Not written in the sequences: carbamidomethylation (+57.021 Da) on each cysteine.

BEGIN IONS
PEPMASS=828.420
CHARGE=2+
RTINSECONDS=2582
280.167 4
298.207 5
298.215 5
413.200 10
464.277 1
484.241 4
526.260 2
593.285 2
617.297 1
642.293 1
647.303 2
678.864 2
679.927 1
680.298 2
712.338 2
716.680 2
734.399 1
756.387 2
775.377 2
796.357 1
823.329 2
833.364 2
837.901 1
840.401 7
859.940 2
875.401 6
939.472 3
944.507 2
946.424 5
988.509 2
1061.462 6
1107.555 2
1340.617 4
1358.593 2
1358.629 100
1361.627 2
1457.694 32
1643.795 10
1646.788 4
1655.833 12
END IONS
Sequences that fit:
1) VVVPSLDAYADFTMK	99%
Modified residues: none
Chemical formula: C76H118N16O23S
Monoisotopic mass: 1654.8276 Da
Intensity explained: 74%
Bonds covered: 7 of 14
Source protein: AsnC-family transcriptional regulator (CCNA_02618, A0A0H3C9J5)
Species: Caulobacter vibrioides
Neutral mass: 1654.825 Da
Order taken from the database: P4-L6, A10-D11, F12-K15
Peak annotations:
1358.629 → y12
1457.694 → y13
1655.833 → parent
413.200 → internal PSLD
1061.462 → y9
875.401 → y7
298.215 → b3
946.424 → y8
484.241 → internal PSLDA
1340.617 → y12-H2O
526.260 → y4
712.338 → y6
647.303 → internal PSLDAY
944.507 → b9

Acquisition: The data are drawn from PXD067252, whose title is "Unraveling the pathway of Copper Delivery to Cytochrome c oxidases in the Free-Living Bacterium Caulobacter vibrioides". The sample derives from Caulobacter vibrioides NA1000. Protein cleavage by trypsin. MS instrument: timsTOF Pro.